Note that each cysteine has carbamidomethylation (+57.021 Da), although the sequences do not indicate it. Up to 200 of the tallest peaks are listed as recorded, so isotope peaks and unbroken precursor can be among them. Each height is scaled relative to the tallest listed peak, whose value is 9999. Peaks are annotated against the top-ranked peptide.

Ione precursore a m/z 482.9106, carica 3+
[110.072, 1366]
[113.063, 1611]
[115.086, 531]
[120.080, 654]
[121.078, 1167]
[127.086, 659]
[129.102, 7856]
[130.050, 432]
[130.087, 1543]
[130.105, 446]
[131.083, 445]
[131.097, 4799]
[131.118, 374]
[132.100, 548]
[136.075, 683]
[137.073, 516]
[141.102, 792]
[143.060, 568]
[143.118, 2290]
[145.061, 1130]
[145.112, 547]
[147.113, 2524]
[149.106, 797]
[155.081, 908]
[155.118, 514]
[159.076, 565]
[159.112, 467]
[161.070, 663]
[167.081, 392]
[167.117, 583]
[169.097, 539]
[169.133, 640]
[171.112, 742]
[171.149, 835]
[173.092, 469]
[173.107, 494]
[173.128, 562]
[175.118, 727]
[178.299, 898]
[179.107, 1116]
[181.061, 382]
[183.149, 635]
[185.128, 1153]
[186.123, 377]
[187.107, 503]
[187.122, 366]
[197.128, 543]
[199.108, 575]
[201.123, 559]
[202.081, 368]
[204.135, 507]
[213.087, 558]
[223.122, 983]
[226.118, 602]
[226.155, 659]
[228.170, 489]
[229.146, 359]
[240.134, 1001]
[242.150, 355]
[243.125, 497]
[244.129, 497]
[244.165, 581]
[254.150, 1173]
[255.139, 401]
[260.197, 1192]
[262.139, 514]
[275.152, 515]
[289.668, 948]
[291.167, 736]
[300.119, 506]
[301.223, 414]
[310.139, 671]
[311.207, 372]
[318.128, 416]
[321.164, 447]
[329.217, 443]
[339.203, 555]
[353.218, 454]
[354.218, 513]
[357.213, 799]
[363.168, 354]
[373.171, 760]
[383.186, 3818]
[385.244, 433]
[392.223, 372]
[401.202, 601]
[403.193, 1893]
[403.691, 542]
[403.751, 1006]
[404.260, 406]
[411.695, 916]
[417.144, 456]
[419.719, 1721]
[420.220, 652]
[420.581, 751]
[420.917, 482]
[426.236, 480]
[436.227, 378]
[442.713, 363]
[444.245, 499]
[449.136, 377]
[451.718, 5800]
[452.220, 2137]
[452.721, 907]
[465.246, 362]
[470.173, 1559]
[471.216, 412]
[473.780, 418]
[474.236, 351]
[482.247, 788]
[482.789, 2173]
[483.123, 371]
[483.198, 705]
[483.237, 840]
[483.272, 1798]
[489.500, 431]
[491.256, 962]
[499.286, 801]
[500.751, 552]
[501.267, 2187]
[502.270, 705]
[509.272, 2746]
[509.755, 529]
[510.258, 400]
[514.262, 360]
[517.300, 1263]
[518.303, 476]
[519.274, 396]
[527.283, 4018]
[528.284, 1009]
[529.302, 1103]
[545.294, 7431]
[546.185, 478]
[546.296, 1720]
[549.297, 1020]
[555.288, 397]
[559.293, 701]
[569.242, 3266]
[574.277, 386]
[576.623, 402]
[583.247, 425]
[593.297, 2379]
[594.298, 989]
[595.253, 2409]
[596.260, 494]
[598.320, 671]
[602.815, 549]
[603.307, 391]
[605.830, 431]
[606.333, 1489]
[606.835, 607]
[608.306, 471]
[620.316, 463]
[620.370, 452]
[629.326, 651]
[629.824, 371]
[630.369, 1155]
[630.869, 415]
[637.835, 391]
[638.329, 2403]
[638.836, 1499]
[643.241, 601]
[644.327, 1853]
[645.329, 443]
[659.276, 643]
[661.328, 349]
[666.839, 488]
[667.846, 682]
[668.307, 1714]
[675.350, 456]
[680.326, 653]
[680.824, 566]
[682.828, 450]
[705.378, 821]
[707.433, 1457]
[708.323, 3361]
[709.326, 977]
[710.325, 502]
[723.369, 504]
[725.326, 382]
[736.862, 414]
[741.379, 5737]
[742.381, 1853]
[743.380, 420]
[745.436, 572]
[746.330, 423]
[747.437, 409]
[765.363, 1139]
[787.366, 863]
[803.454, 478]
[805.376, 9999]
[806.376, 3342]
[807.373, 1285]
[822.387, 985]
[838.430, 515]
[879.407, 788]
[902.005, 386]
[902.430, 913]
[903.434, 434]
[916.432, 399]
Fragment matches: 147.113 = y1+, 260.197 = y2+, 593.297 = y5+, 708.323 = y6+, 805.376 = y7+, 403.193 = y7++, 902.430 = y8+, 451.718 = y8++, 228.170 = b2+, 357.213 = b3+, 444.245 = b4+, 545.294 = b5+, 129.102 = y1-H2O+, 130.087 = y1-NH3+, 529.302 = y5-CH4SO+, 644.327 = y6-CH4SO+, 741.379 = y7-CH4SO+, 787.366 = y7-H2O+, 838.430 = y8-CH4SO+, 419.719 = y8-CH4SO++, 442.713 = y8-H2O++, 339.203 = b3-H2O+, 426.236 = b4-H2O+, 527.283 = b5-H2O+, 329.217 = a3+, 517.300 = a5+, 300.119 = internal EST-H2O, 310.139 = internal PPD, 318.128 = internal EST, 417.144 = internal PDGM[Oxidation], 449.136 = internal DGM[Oxidation]E, 546.185 = internal PDGM[Oxidation]E, 643.241 = internal PPDGM[Oxidation]E, 659.276 = internal PDGM[Oxidation]EL, 130.105 = y1-H2O+ isotope, 403.691 = y7++ isotope, 420.220 = y8-CH4SO++ isotope, 452.220 = y8++ isotope, 452.721 = y8++ 2nd isotope, 518.303 = a5+ isotope, 528.284 = b5-H2O+ isotope, 546.296 = b5+ isotope, 594.298 = y5+ isotope, 645.329 = y6-CH4SO+ isotope, 709.326 = y6+ isotope, 710.325 = y6+ 2nd isotope, 742.381 = y7-CH4SO+ isotope, 743.380 = y7-CH4SO+ 2nd isotope, 806.376 = y7+ isotope, 807.373 = y7+ 2nd isotope, 903.434 = y8+ isotope
Sequence: KVESTPPDGM[Oxidation]ELK
Match probability: 0.99
Alternative assignments: -
Molecular formula: C61H103N15O23S
Theoretical neutral mass: 1445.7072 Da
Matched intensity: 43%
Protein: Protein SGT1 homolog B (SGT1B, Q9SUT5)
Observed mass: 1445.710 Da
Order taken from the database: K1-V2, G9-E11

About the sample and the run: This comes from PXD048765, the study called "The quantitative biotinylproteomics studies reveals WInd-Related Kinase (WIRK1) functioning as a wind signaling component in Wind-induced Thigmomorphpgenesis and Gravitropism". Organism: Arabidopsis thaliana. Experimental condition: material: aerial parts; treatment: wind 4 m/s for 5 min; genotype: MKK2-TurboID transgenic. The peptides were measured on Orbitrap Fusion Lumos.